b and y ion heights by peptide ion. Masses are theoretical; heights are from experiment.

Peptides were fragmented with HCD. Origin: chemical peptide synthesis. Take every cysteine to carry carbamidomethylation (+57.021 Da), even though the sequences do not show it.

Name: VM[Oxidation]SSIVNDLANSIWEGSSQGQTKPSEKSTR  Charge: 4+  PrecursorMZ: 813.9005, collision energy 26
175.12	4	y1
247.11	12	b2
334.14	4	b3
402.71	2	y7^2
421.18	3	b4
534.26	10	b5
609.83	3	y11^2
631.64	11	y17^3
633.33	8	b6
669.34	6	y18^3
698.35	3	y19^3
717.37	6	y13^2
736.36	5	y20^3
747.37	5	b7
760.89	7	y14^2
789.40	50	y15^2
804.42	12	y7
853.92	40	y16^2
862.40	19	b8
874.09	2	y24^3
907.11	4	y25^3
946.96	100	y17^2
975.48	6	b9
1002.83	4	y28^3
1003.50	28	y18^2
1046.52	4	b10
1047.02	14	y19^2
1104.04	16	y20^2
1139.56	19	y21^2
1247.59	3	b12
1253.61	4	y23^2
1310.63	3	y24^2
1360.68	4	b13

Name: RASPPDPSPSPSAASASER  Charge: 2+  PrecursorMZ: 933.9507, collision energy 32
175.12	5	y1
228.15	1	b2
315.18	3	b3
624.30	100	b13^2
624.31	100	b6
776.87	5	y16^2
808.39	1	b8
875.42	2	y9
992.48	2	b10
1059.51	1	y11
1243.59	89	y13
1318.64	1	b14
1552.72	1	y16
1692.78	2	b18
1710.79	1	y18

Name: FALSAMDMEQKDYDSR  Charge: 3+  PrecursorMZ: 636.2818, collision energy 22
219.11	38	b2
262.15	9	y2
332.20	9	b3
377.18	1	y3
419.23	3	b4
456.21	1	y7^2
490.27	2	b5
520.74	1	y8^2
540.24	1	y4
586.26	3	y9^2
621.31	1	b6
643.77	5	y10^2
655.27	1	y5
684.30	1	b12^2
709.29	17	y11^2
736.33	1	b7
744.81	28	y12^2
788.32	78	y13^2
823.35	3	b14^2
844.87	100	y14^2
880.38	19	y15^2

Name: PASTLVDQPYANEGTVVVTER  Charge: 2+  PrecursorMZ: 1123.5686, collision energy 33
169.10	15	b2
175.12	14	y1
256.13	23	b3
304.16	3	y2
357.18	25	b4
405.21	13	y3
470.26	32	b5
504.28	16	y4
569.33	16	b6
603.35	12	y5
684.36	19	b7
717.86	4	y13^2
812.41	7	b8
860.48	20	y8
989.53	9	y9
1103.57	17	y10
1174.61	15	y11
1337.67	11	y12
1434.72	100	y13
1562.78	19	y14
1677.81	26	y15
1776.88	11	y16

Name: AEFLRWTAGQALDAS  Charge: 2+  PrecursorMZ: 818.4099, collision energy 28
106.05	4	y1
177.09	17	y2
201.09	33	b2
292.11	15	y3
348.16	22	b3
405.20	13	y4
452.74	2	b7^2
461.24	4	b4
476.24	10	y5
488.26	7	b8^2
516.77	11	b9^2
580.80	75	b10^2
604.29	2	y6
616.31	100	b11^2
617.34	38	b5
661.32	7	y7
672.86	12	b12^2
730.37	19	b13^2
732.35	5	y8
765.89	7	b14^2
803.42	19	b6
904.47	52	b7
975.50	73	b8
1019.48	2	y10
1032.53	30	b9
1160.58	66	b10
1175.58	7	y11
1231.62	66	b11
1288.66	4	y12
1344.71	28	b12
1435.73	2	y13
1459.73	12	b13

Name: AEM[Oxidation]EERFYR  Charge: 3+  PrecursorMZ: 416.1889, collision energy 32
175.12	44	y1
201.09	32	b2
321.18	27	y4^2
338.18	15	y2
385.70	95	y5^2
450.22	83	y6^2
485.25	25	y3
523.74	100	y7^2
588.26	56	y8^2